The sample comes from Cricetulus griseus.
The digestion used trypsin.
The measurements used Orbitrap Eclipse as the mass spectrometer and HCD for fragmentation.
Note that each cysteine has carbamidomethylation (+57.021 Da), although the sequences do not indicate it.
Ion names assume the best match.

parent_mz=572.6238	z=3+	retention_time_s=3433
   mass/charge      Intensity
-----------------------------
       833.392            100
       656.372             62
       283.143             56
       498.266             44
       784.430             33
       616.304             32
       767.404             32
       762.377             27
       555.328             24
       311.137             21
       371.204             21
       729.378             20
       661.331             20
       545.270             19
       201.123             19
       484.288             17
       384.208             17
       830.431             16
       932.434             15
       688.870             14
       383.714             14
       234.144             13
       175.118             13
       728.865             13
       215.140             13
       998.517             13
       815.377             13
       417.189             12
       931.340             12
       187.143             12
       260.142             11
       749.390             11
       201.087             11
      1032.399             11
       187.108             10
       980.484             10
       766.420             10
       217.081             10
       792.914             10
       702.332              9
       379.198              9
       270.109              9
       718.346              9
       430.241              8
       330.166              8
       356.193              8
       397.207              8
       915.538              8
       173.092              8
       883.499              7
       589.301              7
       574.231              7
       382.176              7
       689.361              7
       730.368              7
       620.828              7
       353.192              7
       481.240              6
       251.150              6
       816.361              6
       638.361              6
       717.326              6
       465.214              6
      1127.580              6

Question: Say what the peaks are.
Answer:
y(2) +SK: 234.144
y(3) +H: 371.204
y(4) +L: 484.288
y(5) +A: 555.328
y(6) +T: 656.372
y(7) +Q: 784.430
y(8) +V: 883.499
y(9) +D: 998.517
y(10) +E: 1127.580
y(11)^2 +L: 620.828
y(13)^2 +TD: 728.865
y(14)^2 +K: 792.914
b(2) +MK: 260.142
b(5) +TDL: 589.301
b(6) +E: 718.346
b(7)^2 +D: 417.189
b(8) +V: 932.434
y(3)-H2O: 353.192
y(6)-H2O: 638.361
y(7)-H2O: 766.420
y(7)-NH3: 767.404
y(7)-H2O^2: 383.714
y(7)-NH3^2: 384.208
int TDL: 330.166

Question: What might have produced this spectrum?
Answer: MKTDLEDVQTALHSK
ID confidence: 99%
Another precursor seems to contribute: YFATYPPER, charge 2, m/z 572.28; its peaks: y(1) 175.118, b(2) 311.137, b(3) 382.176, y(4) 498.266, y(5) 661.331, y(6) 762.377, y(8) 980.484